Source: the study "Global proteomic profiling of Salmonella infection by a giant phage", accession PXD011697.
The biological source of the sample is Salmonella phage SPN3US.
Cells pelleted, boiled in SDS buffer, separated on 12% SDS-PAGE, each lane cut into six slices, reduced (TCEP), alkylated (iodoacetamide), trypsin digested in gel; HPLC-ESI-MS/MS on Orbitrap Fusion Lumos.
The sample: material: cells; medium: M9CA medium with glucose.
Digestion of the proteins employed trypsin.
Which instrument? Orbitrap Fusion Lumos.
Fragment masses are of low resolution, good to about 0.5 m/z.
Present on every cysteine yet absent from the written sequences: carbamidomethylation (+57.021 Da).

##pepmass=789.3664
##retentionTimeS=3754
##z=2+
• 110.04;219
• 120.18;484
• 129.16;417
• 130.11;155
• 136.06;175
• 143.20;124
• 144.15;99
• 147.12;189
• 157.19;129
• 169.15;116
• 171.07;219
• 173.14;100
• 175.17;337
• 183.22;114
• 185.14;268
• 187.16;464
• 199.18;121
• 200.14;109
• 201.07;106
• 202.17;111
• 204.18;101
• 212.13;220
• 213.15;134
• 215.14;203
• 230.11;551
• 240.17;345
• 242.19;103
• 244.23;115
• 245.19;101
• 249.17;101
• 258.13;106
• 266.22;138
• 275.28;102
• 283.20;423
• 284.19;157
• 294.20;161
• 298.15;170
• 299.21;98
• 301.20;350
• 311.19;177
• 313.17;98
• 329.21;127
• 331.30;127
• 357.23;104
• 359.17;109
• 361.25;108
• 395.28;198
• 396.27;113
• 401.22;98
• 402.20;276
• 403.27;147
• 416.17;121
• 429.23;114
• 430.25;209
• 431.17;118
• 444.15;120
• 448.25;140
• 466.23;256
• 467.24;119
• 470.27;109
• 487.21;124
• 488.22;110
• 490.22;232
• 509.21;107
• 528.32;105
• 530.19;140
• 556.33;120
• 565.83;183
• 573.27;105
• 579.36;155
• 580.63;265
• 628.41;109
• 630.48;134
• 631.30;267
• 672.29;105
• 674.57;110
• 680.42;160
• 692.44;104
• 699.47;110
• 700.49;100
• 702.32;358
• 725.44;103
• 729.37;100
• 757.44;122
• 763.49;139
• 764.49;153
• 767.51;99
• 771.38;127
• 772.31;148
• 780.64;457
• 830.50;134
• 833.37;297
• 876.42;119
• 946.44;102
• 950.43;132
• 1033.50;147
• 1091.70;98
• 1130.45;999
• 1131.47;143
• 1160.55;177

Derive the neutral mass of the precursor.
The value is 1576.718 Da, the product of (m/z − 1.00728) and 2.

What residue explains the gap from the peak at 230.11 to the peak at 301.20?
Between the peaks lies a gap of 71.09, matching alanine (A), for which the residue mass is 71.04.

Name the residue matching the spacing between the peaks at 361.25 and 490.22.
The gap is 128.97, which matches glutamate (E), residue mass 129.04.

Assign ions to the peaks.
175.17,y1+
361.25,y3+
490.22,y4+
702.32,y6+
833.37,y7+
946.44,y8+
1033.50,y9+
1130.45,y10+
230.11,b2+
301.20,b3+
448.25,b4+
876.42,b8+
212.13,b2-H2O+
283.20,b3-H2O+
430.25,b4-H2O+
528.32,b5-NH3+
202.17,a2+
780.64,precursor-H2O++
120.18,immonium F
1131.47,y10+ M+1

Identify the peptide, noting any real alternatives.
1) QTAFPSIMPDEADR: very strong, 99%